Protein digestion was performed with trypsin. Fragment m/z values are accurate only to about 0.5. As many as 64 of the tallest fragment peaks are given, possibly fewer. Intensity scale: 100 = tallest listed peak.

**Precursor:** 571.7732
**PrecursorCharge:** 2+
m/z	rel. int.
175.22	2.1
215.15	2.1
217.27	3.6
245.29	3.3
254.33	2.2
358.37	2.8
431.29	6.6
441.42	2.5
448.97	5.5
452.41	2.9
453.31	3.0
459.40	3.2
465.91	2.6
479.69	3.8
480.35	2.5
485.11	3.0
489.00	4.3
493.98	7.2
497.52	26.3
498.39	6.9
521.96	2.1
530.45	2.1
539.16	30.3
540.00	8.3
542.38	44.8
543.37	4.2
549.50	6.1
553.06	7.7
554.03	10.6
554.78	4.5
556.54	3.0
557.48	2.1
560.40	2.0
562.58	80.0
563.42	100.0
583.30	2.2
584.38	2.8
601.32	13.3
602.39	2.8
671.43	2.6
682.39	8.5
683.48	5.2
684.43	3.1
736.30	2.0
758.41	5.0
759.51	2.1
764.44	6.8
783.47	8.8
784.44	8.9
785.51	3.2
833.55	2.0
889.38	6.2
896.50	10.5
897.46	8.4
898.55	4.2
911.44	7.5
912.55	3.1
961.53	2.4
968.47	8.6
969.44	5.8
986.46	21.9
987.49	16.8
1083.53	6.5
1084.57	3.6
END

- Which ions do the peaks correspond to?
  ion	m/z
y1 +R	175.22
y4 +YFG	542.38
y5 +E	671.43
y6 +S	758.41
y7 +M	889.38
y8 +P	986.46
b2 +RP	254.33
b5 +MSE	601.32
b6 +Y	764.44
b7 +F	911.44
b8 +G	968.47
y2-NH3	215.15
b5-H2O	583.30
a6	736.30
precursor-H2O(2+)	562.58
y4 M+1	543.37
b5 M+1	602.39
y6 M+1	759.51
b7 M+1	912.55
y8 M+1	987.49

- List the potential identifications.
  RPMSEYFGR
Reliability: 99%

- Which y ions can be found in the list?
  y1, y4, y5, y6, y7 and y8.

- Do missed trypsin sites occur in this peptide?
  Missed cleavages: none.

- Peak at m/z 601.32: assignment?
  The ion observed at m/z 601.32 is b5. It represents the first 5 residues (RPMSE), charge 1+.